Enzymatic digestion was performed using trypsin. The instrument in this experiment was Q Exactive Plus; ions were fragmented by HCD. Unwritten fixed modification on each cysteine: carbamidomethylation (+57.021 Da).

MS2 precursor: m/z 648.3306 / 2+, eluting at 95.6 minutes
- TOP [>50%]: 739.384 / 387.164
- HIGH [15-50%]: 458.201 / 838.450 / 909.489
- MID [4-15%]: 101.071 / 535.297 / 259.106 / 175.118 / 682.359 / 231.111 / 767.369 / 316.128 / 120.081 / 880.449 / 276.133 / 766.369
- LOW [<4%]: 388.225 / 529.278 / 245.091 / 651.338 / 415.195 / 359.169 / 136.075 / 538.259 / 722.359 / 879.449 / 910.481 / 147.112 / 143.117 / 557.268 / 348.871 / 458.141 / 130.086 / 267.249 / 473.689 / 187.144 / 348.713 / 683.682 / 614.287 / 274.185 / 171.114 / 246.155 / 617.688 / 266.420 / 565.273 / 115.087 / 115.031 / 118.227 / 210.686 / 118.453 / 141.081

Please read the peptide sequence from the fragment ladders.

Neutral mass 1294.647 Da (precursor m/z 648.3306, 2+).

From a start of water plus a proton (19.018), the y ions read from the C-terminal end:
y1 175.118: +156.100 = R
y2 274.185: +99.067 = V
y3 388.225: +114.040 = N
y4 535.297: +147.072 = F
y5 682.359: +147.062 = F
y6 739.384: +57.025 = G
y7 838.450: +99.066 = V
y8 909.489: +71.039 = A
Taking the last y ion from MH+ leaves 386.16 = an open gap

b series (read from the N-terminus; start 1.007, a proton):
b2 259.106: +258.099 = perhaps E + E
b3 387.164: +128.058 = Q
b4 458.201: +71.037 = A
b5 557.268: +99.067 = V
b6 614.287: +57.019 = G

That gives {258.099}QAVGFFNVR; these steps do not settle the rest.

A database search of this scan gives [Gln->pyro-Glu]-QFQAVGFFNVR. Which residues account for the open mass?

258.099: [Gln->pyro-Glu]-QF, 258.100 by calculation
Peptide mass: 1294.646 Da (calculated).

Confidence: almost certain
Ion assignments: 739.384 (y6+) | 387.164 (b3+) | 458.201 (b4+) | 838.450 (y7+) | 909.489 (y8+) | 101.071 (Q immonium) | 535.297 (y4+) | 259.106 (b2+) | 175.118 (y1+) | 682.359 (y5+) | 231.111 (a2+) | 120.081 (F immonium) | 276.133 (FQ internal) | 388.225 (y3+) | 359.169 (a3+) | 722.359 (y6-NH3+) | 143.117 (AV-CO internal) | 557.268 (b5+) | 614.287 (b6+) | 274.185 (y2+) | 171.114 (AV internal)